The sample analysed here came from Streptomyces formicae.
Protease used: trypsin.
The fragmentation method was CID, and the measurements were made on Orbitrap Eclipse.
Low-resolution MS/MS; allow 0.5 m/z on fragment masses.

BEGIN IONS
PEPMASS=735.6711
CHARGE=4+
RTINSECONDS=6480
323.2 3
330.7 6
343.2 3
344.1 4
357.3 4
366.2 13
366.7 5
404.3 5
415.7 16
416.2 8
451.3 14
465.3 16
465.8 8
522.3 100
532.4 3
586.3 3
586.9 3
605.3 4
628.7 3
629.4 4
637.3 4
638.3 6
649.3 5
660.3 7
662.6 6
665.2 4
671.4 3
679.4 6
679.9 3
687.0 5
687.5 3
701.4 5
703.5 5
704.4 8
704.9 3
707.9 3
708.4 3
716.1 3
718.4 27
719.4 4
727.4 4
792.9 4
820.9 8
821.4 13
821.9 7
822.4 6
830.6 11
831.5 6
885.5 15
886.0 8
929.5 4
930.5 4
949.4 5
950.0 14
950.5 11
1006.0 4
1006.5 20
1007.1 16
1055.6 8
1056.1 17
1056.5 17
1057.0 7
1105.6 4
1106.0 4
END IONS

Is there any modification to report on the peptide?
Yes. Modification entry: a TMTpro tag on the N-terminus.

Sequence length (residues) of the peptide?
24 residues.

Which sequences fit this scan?
[TMTpro]-VQQAVVIEQGTLLIVDNYLAVHGR
Probability: 99%
Lower-ranked matches: none close

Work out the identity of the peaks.
821.4 y15++, 885.5 y16++, 950.0 y17++, 1055.6 y19++, 704.4 y19+++, 404.3 b1+, 532.4 b2+, 660.3 b3+, 366.2 b4++, 830.6 b5+, 415.7 b5++, 451.3 y4-NH3+ or y12-H2O+++, 465.3 y8++ or b6++, 522.3 y5-NH3+ or b7++, 1006.5 y18++ or b16++, 831.5 b5+ isotope

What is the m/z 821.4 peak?
The ion at m/z 821.4 is y15++, corresponding to the last 15 residues (GTLLIVDNYLAVHGR), charge 2+.

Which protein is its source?
Oxygenase (Secreted protein) (KY5_0486c, A0A291Q1Y9), residues 277 to 300.

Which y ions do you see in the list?
y15, y16, y17 and y19.

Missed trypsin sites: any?
No, none.